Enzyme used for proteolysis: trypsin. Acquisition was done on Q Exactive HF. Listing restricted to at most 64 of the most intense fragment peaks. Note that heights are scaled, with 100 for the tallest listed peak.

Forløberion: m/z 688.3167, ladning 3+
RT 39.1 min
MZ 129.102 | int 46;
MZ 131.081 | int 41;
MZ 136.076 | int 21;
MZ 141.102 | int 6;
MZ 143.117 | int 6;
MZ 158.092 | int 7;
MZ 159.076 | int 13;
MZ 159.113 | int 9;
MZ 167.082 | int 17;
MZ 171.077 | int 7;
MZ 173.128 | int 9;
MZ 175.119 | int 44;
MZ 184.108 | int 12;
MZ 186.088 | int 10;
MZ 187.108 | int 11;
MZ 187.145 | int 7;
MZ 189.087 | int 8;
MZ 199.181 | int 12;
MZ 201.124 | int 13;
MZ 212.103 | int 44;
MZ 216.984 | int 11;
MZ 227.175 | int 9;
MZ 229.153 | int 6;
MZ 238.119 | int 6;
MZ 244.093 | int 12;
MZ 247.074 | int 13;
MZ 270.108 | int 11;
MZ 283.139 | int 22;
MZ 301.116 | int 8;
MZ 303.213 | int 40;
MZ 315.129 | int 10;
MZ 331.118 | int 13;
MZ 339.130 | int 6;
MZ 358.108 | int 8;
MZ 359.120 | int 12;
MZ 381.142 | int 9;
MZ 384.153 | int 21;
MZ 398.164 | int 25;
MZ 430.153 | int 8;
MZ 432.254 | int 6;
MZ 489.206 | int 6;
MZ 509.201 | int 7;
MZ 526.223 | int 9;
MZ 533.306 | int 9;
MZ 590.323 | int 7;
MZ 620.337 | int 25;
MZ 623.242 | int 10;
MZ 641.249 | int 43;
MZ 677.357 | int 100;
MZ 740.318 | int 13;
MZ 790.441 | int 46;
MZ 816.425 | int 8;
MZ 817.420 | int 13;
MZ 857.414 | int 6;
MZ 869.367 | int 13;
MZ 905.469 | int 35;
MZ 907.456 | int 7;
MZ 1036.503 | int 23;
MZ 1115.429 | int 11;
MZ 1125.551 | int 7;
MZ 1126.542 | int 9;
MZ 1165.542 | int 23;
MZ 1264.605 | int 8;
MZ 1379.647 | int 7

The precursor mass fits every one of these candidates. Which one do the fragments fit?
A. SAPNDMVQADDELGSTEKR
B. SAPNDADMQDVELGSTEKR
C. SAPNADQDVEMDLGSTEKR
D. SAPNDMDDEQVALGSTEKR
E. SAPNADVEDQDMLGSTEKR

C

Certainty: 0.99
Ions assigned: y1 +R 175.119, y2 +K 303.213, y3 +E 432.254, y4 +T 533.306, y5 +S 620.337, y6 +G 677.357, y7 +L 790.441, y8 +D 905.469, y9 +M 1036.503, y10 +E 1165.542, y11 +V 1264.605, y12 +D 1379.647, b2 +SA 159.076, y1-NH3 158.092, b3-H2O 238.119, a2 131.081, ST-H2O internal 171.077, PN-CO internal 184.108, NA internal 186.088, ST internal 189.087, PN internal 212.103, DQ internal 244.093, MD internal 247.074, APN internal 283.139, NAD internal 301.116, ADQ internal 315.129, DQD internal 359.120, PNAD internal 398.164, ADQD internal 430.153, PNADQ internal 526.223, PNADQD internal 641.249